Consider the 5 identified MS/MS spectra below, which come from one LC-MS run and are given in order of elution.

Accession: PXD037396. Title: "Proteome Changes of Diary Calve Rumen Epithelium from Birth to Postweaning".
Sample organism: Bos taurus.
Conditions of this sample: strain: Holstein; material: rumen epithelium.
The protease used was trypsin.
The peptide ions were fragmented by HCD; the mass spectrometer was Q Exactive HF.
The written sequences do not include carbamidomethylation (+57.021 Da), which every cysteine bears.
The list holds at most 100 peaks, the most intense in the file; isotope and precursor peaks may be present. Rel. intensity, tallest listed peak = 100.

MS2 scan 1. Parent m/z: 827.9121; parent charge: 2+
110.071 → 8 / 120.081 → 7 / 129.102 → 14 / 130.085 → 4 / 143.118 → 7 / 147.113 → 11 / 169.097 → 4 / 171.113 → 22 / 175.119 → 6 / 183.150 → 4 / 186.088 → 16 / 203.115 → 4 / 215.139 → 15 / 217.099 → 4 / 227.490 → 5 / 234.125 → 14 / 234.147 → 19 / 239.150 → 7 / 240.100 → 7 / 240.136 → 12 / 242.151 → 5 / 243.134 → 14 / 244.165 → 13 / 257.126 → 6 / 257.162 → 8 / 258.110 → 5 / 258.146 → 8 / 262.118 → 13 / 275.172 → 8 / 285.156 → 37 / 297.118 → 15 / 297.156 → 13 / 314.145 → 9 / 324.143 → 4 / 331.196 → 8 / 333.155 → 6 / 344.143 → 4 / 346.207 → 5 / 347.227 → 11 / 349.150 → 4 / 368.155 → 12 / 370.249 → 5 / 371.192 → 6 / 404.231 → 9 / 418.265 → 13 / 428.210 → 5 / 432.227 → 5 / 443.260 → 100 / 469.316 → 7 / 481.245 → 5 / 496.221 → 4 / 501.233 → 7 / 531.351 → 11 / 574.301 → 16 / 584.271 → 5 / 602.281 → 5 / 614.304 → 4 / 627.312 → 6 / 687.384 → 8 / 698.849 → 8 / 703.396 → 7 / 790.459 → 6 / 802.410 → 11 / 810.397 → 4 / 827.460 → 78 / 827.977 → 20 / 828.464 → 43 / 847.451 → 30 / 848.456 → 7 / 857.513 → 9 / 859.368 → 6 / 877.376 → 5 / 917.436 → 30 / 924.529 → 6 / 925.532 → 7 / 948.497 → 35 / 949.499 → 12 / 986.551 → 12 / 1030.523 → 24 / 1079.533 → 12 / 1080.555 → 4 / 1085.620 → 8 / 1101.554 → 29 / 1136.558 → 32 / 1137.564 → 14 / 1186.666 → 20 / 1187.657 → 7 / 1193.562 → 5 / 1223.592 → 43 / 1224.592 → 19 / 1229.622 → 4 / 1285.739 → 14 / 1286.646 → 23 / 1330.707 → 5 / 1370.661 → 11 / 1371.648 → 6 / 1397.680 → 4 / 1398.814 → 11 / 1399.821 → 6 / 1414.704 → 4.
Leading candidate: VANFSGMTGSGDLAISK
Chance of being right: 0.99
Other candidates: n/a
Chemical formula: C70H115N19O25S
Matched peaks: 120.08 (immonium F) | 129.10 (y1-H2O+) | 130.09 (y1-NH3+) | 143.12 (a2+) | 147.11 (y1+) | 171.11 (b2+) | 234.15 (y2+) | 257.16 (a3+) | 285.16 (b3+) | 333.16 (internal ANF) | 347.23 (y3+) | 349.15 (internal NFS) | 404.23 (a4+) | 418.27 (y4+) | 432.23 (b4+) | 531.35 (y5+) | 703.40 (y7+) | 847.45 (y9+) | 848.46 (y9+ iso1) | 948.50 (y10+) | 949.50 (y10+ iso1) | 1079.53 (y11+) | 1136.56 (y12+) | 1137.56 (y12+ iso1) | 1223.59 (y13+) | 1224.59 (y13+ iso1) | 1370.66 (y14+)

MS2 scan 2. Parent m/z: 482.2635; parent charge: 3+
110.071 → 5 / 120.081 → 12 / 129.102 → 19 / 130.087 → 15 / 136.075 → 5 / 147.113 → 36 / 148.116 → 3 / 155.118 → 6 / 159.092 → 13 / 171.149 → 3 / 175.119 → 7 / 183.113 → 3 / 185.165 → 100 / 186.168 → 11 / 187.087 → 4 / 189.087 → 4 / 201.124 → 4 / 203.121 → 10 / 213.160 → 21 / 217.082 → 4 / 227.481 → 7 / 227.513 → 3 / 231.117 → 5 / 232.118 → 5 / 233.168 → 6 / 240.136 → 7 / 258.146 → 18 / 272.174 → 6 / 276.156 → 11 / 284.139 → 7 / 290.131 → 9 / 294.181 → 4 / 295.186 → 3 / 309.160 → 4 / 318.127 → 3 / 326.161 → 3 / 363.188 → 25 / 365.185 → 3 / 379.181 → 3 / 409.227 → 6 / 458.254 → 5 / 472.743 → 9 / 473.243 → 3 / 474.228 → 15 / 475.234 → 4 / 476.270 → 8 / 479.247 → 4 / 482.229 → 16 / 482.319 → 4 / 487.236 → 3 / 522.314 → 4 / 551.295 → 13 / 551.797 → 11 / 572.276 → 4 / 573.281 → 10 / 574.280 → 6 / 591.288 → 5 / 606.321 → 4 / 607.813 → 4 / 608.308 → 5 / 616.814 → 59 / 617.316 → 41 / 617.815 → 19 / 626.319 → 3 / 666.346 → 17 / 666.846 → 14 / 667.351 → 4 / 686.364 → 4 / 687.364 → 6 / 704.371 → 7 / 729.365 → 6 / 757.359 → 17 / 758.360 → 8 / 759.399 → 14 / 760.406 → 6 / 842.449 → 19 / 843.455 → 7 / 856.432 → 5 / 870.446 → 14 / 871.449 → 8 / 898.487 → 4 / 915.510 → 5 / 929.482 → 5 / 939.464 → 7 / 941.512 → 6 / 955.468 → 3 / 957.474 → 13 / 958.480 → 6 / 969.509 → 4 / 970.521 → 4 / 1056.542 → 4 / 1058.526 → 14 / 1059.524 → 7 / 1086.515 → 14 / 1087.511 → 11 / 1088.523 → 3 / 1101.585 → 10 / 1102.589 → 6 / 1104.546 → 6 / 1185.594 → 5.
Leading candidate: LVMWRPWISEK
Chance of being right: 0.99
Other candidates: n/a
Chemical formula: C69H105N17O15S | Organism: Bos taurus
Matched peaks: 129.10 (y1-H2O+) | 130.09 (y1-NH3+) | 147.11 (y1+) | 148.12 (y1+ iso1) | 159.09 (immonium W) | 183.11 (internal IS-H2O) | 185.17 (a2+) | 186.17 (a2+ iso1) | 189.09 (internal SE-CO) | 201.12 (internal IS) | 203.12 (internal VM-CO) | 213.16 (b2+) | 217.08 (internal SE) | 231.12 (internal VM) | 258.15 (y2-H2O+) | 276.16 (y2+) | 284.14 (internal PW) | 290.13 (internal MW-CO) | 318.13 (internal MW) | 363.19 (y3+) | 458.25 (y7++) | 474.23 (internal MWR) | 475.23 (internal MWR iso1) | 476.27 (y4+) | 551.30 (y8++) | 551.80 (y8++ iso1) | 607.81 (y9-H2O++) | 608.31 (y9-NH3++) | 616.81 (y9++) | 617.32 (y9++ iso1) | 617.82 (y9++ iso2) | 626.32 (internal WRPW) | 666.35 (y10++) | 666.85 (y10++ iso1) | 667.35 (y10++ iso2) | 759.40 (y6+) | 760.41 (y6+ iso1) | 898.49 (y7-NH3+) | 915.51 (y7+) | 941.51 (a7+) | 969.51 (b7+) | 1101.59 (y8+) | 1102.59 (y8+ iso1)

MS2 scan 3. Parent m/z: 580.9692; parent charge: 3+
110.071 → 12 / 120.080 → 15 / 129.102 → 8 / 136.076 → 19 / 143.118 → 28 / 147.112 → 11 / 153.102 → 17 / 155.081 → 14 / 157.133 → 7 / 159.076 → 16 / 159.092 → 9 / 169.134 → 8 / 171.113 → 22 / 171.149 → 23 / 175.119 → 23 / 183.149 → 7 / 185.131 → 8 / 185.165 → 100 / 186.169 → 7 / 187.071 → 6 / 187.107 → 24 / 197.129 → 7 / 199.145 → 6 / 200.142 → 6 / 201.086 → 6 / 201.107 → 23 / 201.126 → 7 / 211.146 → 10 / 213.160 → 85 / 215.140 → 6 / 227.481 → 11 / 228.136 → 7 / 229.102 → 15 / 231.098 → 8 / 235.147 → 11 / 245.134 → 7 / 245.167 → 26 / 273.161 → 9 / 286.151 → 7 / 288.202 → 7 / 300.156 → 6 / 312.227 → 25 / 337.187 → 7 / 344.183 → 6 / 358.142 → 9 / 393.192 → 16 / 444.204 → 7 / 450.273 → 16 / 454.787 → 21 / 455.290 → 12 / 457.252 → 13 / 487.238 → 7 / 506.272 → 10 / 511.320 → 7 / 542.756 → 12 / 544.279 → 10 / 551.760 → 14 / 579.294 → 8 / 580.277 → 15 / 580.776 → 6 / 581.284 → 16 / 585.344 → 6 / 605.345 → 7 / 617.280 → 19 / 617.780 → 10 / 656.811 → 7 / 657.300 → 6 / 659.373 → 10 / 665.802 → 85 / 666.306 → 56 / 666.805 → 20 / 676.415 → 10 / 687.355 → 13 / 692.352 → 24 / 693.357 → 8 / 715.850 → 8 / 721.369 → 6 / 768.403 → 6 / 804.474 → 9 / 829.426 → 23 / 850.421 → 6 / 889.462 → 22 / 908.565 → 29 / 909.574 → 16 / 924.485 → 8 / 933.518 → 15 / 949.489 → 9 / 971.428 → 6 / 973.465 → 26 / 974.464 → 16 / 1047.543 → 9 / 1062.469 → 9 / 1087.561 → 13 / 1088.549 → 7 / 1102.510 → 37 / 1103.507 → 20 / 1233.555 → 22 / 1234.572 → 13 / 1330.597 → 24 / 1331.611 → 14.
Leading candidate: VLVVPMEGSHWLSMR
Chance of being right: 0.99
Other candidates: n/a
Chemical formula: C78H125N21O20S2 | Organism: Bos taurus
Matched peaks: 110.07 (immonium H) | 159.08 (internal EG-CO) | 159.09 (immonium W) | 169.13 (internal VP-CO) | 171.15 (internal VV-CO) | 175.12 (y1+) | 185.17 (a2+) | 186.17 (a2+ iso1) | 187.07 (internal EG) | 197.13 (internal VP) | 199.15 (internal VV) | 201.11 (internal PM-CO) | 213.16 (b2+) | 229.10 (internal PM) | 312.23 (b3+) | 358.14 (internal PME) | 393.19 (y3+) | 487.24 (y8++) | 506.27 (y4+) | 542.76 (y9-H2O++) | 551.76 (y9++) | 617.28 (y10++) | 617.78 (y10++ iso1) | 656.81 (y11-H2O++) | 657.30 (y11-NH3++) | 665.80 (y11++) | 666.31 (y11++ iso1) | 666.81 (y11++ iso2) | 692.35 (y5+) | 693.36 (y5+ iso1) | 829.43 (y6+) | 973.47 (y8+) | 974.46 (y8+ iso1) | 1102.51 (y9+) | 1103.51 (y9+ iso1) | 1233.56 (y10+) | 1330.60 (y11+) | 1331.61 (y11+ iso1)

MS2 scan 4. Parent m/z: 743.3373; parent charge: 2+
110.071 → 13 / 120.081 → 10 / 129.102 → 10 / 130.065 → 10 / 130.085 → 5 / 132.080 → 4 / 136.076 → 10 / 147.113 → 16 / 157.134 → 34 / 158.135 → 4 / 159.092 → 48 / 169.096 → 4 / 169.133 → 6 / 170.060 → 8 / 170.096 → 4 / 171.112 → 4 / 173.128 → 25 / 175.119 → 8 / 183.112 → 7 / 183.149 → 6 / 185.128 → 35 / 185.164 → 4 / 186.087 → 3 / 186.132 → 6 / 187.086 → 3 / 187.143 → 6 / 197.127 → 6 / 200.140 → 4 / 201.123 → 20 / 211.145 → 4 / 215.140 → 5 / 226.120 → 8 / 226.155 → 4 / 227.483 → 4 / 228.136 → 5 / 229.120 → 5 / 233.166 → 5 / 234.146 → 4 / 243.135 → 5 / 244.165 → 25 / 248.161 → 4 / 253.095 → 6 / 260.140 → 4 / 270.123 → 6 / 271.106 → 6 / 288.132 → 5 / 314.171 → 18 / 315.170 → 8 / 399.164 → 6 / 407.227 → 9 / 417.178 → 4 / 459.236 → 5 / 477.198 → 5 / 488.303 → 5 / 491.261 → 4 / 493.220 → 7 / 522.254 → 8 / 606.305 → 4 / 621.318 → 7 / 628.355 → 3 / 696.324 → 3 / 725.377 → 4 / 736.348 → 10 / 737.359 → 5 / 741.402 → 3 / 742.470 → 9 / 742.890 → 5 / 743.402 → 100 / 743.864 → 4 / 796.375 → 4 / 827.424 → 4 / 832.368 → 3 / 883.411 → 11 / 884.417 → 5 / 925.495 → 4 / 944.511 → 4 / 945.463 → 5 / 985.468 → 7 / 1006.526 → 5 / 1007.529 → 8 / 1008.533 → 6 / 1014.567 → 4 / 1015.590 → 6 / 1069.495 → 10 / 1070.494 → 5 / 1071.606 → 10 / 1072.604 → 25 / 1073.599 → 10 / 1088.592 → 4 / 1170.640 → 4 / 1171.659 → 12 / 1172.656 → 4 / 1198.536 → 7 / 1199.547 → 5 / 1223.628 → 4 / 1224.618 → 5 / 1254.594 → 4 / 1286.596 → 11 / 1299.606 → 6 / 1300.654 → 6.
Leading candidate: WTEWFDVDYPK
Chance of being right: 0.99
Other candidates: n/a
Chemical formula: C73H92N14O20 | Organism: Bos taurus
Matched peaks: 120.08 (immonium F) | 129.10 (y1-H2O+) | 130.09 (y1-NH3+) | 136.08 (immonium Y) | 147.11 (y1+) | 159.09 (immonium W) | 226.16 (y2-H2O+) | 244.17 (y2+) | 260.14 (a2+) | 270.12 (b2-H2O+) | 288.13 (b2+) | 399.16 (b3-H2O+) | 407.23 (y3+) | 417.18 (b3+) | 477.20 (internal FDVD) | 522.25 (y4+) | 621.32 (y5+) | 736.35 (y6+) | 883.41 (y7+) | 884.42 (y7+ iso1) | 1069.50 (y8+) | 1070.49 (y8+ iso1) | 1198.54 (y9+) | 1199.55 (y9+ iso1) | 1299.61 (y10+)

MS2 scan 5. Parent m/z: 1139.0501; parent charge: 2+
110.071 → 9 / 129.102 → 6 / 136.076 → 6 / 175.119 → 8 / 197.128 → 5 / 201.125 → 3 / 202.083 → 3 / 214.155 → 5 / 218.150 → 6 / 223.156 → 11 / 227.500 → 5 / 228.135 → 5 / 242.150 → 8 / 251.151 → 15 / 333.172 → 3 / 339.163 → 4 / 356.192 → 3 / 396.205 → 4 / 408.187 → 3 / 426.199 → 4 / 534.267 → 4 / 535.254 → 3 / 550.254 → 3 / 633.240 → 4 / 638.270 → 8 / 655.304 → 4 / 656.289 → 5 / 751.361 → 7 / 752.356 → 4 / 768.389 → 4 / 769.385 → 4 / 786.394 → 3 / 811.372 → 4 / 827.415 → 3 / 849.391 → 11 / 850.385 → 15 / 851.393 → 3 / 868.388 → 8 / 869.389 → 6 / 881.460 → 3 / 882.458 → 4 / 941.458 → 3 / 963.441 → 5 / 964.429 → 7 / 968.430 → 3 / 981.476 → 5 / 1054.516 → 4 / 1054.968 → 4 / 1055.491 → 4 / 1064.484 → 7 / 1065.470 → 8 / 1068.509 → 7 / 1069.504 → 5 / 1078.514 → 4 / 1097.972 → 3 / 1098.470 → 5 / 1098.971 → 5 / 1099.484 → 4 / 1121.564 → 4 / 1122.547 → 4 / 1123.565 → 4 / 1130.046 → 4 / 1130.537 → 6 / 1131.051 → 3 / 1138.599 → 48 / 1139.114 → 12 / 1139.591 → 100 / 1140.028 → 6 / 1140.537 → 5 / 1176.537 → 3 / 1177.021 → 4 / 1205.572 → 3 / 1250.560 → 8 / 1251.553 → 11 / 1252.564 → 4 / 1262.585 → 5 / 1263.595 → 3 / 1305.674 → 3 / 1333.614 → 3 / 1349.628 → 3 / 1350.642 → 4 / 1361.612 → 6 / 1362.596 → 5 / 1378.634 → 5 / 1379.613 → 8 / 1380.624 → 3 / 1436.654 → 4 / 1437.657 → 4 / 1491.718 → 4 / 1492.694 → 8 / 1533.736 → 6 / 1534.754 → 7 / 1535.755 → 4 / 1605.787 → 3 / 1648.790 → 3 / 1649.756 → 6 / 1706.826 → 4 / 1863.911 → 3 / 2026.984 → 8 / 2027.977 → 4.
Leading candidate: QLNSETLLQWTNPSMMANAK
Chance of being right: 0.99
Other candidates: n/a
Chemical formula: C97H157N27O32S2 | Organism: Bos taurus
Matched peaks: 129.10 (y1-H2O+) | 201.13 (y2-NH3+) | 214.16 (a2+) | 218.15 (y2+) | 242.15 (b2+) | 339.16 (b3-NH3+) | 356.19 (b3+) | 426.20 (b4-NH3+) | 534.27 (y5+) | 655.30 (b6-H2O+) | 656.29 (b6-NH3+) | 768.39 (b7-H2O+) | 769.39 (b7-NH3+) | 786.39 (b7+) | 849.39 (y8+) | 881.46 (b8-H2O+) | 882.46 (b8-NH3+) | 963.44 (y9+) | 1064.48 (y10+) | 1130.05 (precursor-H2O++) | 1250.56 (y11+) | 1251.55 (y11+ iso1) | 1252.56 (y11+ iso2) | 1361.61 (y12-NH3+) | 1378.63 (y12+) | 1491.72 (y13+)